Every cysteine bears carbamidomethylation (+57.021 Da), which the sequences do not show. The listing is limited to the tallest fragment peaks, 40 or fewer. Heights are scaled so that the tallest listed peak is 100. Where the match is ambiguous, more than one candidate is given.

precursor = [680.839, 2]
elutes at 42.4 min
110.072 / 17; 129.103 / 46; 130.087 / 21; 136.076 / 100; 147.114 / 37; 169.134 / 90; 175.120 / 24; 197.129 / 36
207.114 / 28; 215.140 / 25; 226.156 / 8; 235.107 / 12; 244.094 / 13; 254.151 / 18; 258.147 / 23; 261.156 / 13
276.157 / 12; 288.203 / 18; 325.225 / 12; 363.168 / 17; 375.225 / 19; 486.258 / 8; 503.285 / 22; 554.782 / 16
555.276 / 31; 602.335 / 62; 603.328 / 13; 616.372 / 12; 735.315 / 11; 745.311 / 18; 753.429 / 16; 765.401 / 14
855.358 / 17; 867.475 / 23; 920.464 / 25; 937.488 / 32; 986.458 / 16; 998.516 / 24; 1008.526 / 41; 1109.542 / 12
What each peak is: imm. H = 110.072, y1-18 = 129.103, y1-17 = 130.087, imm. Y = 136.076, y1 = 147.114, a2 = 207.114, b2 = 235.107, y2-18 = 258.147, y2 = 276.157, b3 = 363.168, y3 = 375.225, y4-17 = 486.258, y4 = 503.285, y9-18^2+ = 554.782, y9-17^2+ = 555.276, y5 = 616.372, b6 = 745.311, y6 = 753.429, y7 = 867.475, b8 = 986.458, y8 = 998.516, y9-17 = 1109.542
Call: YAQMNHIQVEK, probability 99%
Modified residues: none | Formula: C59H93N17O18S | Share of listed intensity explained: 53% | Species: Homo sapiens | Measured neutral mass: 1359.663 Da | Residues whose order the peaks leave open: Y1-A2

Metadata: This one is from Homo sapiens. The experiment used HCD for fragmentation.